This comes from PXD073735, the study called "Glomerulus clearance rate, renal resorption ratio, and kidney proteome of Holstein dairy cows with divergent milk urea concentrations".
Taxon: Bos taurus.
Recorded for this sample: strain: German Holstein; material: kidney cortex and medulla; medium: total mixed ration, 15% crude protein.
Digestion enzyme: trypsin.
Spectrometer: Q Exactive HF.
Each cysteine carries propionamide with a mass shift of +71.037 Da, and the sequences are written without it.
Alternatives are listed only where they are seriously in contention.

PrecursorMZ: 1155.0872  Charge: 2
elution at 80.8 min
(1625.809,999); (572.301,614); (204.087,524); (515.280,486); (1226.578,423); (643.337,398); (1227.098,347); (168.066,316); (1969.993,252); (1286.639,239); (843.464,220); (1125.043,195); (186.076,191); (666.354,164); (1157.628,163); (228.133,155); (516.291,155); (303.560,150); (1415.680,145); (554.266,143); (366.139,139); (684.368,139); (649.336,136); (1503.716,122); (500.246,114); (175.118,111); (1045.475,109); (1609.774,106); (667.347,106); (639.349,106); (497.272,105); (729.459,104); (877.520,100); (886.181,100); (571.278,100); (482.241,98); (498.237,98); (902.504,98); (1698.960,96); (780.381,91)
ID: LASQGNLPLEEWQSLAGPPSSK - good
Monoisotopic mass: 2308.1699 Da | Precursor error: -4.4 ppm | Cleavages seen: 8 of 21 | Protein match: Peroxisomal bifunctional enzyme (EHHADH, A0AAA9SND8) | Position in protein: 701-722 | Taxon: Bos taurus | Observed mass: 2308.160 Da | Stretches of unproven order: L1-N6, P8-L9, E11-Q13, S14-L15, P18-K22
Labelled peaks:
(1625.809,999) = y15; (572.301,614) = y6; (204.087,524) = ?; (515.280,486) = y5; (1226.578,423) = ?; (643.337,398) = y7; (1227.098,347) = ?; (168.066,316) = ?; (1969.993,252) = ?; (1286.639,239) = y12; (843.464,220) = y9; (1125.043,195) = ?; (186.076,191) = ?; (666.354,164) = b7-H2O; (1157.628,163) = ?; (228.133,155) = internal NL; (516.291,155) = ?; (303.560,150) = ?; (1415.680,145) = y13; (554.266,143) = b6-NH3; (366.139,139) = ?; (684.368,139) = b7; (649.336,136) = ?; (1503.716,122) = ?; (500.246,114) = ?; (175.118,111) = ?; (1045.475,109) = ?; (1609.774,106) = ?; (667.347,106) = b7-NH3; (639.349,106) = ?; (497.272,105) = y5-H2O; (729.459,104) = ?; (877.520,100) = ?; (886.181,100) = ?; (571.278,100) = b6; (482.241,98) = ?; (498.237,98) = ?; (902.504,98) = ?; (1698.960,96) = ?; (780.381,91) = ?